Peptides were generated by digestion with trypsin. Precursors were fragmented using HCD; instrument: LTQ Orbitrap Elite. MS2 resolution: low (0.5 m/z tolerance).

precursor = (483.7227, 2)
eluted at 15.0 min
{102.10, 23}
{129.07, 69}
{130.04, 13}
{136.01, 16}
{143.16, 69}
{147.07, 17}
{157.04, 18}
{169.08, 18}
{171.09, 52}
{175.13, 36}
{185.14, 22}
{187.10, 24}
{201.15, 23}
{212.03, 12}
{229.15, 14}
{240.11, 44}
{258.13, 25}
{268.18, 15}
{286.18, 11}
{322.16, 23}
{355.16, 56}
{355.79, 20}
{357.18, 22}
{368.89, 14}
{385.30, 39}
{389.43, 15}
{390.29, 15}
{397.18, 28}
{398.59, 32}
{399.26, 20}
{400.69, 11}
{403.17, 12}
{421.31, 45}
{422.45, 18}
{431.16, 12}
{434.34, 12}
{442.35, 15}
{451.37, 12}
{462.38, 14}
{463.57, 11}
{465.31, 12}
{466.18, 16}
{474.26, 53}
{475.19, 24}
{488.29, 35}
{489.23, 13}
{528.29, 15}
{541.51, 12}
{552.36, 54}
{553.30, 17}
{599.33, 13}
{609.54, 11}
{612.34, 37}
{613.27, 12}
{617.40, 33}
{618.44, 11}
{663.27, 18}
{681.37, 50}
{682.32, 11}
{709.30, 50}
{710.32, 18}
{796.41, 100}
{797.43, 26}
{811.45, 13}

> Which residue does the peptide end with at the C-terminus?
It is arginine (R).

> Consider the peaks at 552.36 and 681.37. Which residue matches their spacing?
That is a gap of 129.01, so it matches glutamate (E) (residue mass 129.04).

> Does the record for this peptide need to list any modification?
Yes, the peptide has oxidation on M7.

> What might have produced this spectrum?
EGVEMVM(ox)R
Assignment confidence: 0.99

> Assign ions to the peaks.
a1+ at 102.10; b2-H2O+ at 169.08; y1+ at 175.13; b2+ at 187.10; a3+ at 258.13; b3-H2O+ at 268.18; b3+ at 286.18; y2+ at 322.16; b4-H2O+ at 397.18; y3+ at 421.31; p-H2O++ at 474.26; b5-H2O+ at 528.29; y4+ at 552.36; y4+ iso1 at 553.30; y5+ at 681.37; y5+ iso1 at 682.32

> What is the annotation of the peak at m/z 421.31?
m/z 421.31 is labelled y3+, which refers to the last 3 residues (VMR), charge 1+.

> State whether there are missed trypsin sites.
The peptide contains none.